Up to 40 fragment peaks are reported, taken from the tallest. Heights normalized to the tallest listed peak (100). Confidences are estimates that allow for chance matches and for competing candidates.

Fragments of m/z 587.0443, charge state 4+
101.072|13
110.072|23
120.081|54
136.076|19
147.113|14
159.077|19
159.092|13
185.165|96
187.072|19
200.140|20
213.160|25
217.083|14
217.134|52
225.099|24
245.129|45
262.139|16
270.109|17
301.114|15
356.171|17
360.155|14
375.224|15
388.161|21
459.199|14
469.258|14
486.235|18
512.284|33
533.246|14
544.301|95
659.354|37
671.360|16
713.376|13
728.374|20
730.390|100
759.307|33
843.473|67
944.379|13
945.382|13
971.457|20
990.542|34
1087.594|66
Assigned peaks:
y1 +K 147.113
y2 +D 262.139
y3 +L 375.224
y4 +H 512.284
y5 +F 659.354
y6 +A 730.390
y7 +I 843.473
y8 +F 990.542
y9 +P 1087.594
y9²⁺ 544.301
b2 +VI 213.160
b7 728.374
b9 +QD 971.457
b9²⁺ 486.235
a2 185.165
int DA-CO 159.077
int DA 187.072
int TD 217.083
int PF-CO 217.134
int SH 225.099
int PF 245.129
int GQD 301.114
int AFH 356.171
int DPF 360.155
int SHY 388.161
int SHYA 459.199
int IAFH 469.258
int PFIAFH 713.376
imm Q 101.072
imm H 110.072
imm F 120.081
imm Y 136.076
Proposed sequence: VISHYAGQDATDPFIAFHLDK
Posterior probability: 0.99
PTMs: none; Molecular formula: C108H157N27O32; Intensity explained: 88%; Bond coverage: 12 of 20; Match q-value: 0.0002; From protein: Fatty acid desaturase 1 (FADS1, A0A8V1A9X7); Location: 145-165; Observed mass: 2344.148 Da

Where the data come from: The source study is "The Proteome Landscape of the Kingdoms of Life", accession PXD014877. Sample details: organism: Gallus gallus; fraction: high-pH fraction 7. The enzyme used for digestion was trypsin. The fragmentation method was HCD, and the measurements were made on Q Exactive.